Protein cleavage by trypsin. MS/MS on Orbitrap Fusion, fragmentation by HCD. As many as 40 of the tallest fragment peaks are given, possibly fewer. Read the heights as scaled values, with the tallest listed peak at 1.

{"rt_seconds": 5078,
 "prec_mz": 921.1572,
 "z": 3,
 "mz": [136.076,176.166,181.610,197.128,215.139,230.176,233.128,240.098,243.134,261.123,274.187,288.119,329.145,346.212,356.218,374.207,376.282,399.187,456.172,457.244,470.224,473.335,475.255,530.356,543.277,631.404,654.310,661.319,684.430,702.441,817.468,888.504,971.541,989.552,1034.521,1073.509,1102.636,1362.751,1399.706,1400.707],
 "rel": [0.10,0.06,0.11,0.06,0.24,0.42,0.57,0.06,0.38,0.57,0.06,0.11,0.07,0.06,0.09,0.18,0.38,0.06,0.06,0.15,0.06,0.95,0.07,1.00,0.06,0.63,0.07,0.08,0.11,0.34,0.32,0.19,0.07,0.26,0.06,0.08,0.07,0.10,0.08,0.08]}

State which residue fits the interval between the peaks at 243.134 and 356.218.
The two peaks differ by 113.084; this matches leucine or isoleucine (L/I), residue mass 113.084.

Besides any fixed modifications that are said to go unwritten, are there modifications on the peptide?
Yes; a TMT 6/10/11-plex tag on K24.

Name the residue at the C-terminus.
Residue: lysine (K).

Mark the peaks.
136.076 -> Y immonium, 215.139 -> a_2, 233.128 -> int PY-CO, 243.134 -> b_2, 261.123 -> int PY, 288.119 -> int TAD, 329.145 -> int DVN, 356.218 -> b_3, 374.207 -> int LPY, 376.282 -> y_1, 473.335 -> y_2, 475.255 -> int PYIT, 530.356 -> y_3, 631.404 -> y_4, 661.319 -> int PYITAD, 684.430 -> y_5-H2O, 702.441 -> y_5, 817.468 -> y_6, 888.504 -> y_7, 971.541 -> y_8-H2O, 989.552 -> y_8, 1073.509 -> b_10, 1102.636 -> y_9, 1362.751 -> y_11, 1399.706 -> b_13, 1400.707 -> b_13 isotope

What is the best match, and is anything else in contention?
* IELSSAQQTDVNLPYITADATGPK[+229.1629] - 0.99

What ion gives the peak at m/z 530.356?
The signal at m/z 530.356 corresponds to y_3, namely the last 3 residues (GPK), charge 1+.